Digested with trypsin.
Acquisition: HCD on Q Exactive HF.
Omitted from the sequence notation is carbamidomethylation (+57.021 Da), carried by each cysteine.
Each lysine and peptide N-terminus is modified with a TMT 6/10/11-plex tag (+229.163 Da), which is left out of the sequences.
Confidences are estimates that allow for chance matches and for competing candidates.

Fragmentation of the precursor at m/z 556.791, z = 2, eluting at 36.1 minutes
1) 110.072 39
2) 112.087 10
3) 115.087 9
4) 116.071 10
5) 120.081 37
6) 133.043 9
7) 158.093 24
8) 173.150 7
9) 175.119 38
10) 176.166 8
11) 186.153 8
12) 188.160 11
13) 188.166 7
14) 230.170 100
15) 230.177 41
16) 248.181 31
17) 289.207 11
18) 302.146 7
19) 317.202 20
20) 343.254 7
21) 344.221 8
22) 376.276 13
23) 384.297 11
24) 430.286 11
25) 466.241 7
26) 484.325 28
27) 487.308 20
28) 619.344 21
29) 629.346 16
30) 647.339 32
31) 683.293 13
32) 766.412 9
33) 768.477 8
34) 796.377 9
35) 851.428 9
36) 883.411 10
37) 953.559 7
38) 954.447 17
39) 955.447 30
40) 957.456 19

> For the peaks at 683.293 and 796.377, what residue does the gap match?
That is a gap of 113.084, so it matches leucine or isoleucine (L/I) (residue mass 113.084).

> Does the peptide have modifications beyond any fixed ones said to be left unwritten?
No, none to report.

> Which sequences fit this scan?
SIGCFGSR, probability 0.99

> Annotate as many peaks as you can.
112.087 (R-NH3 immonium), 120.081 (F immonium), 133.043 (C(cam) immonium), 158.093 (y1-NH3), 175.119 (y1), 230.170 (cleaved tag), 289.207 (a1), 302.146 (y3-NH3), 317.202 (b1), 430.286 (b2), 466.241 (y4), 487.308 (b3), 619.344 (a4), 647.339 (b4), 683.293 (y6), 796.377 (y7), 851.428 (b6)

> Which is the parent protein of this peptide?
Plakophilin-2 (PKP2, Q99959), residues 644 to 651.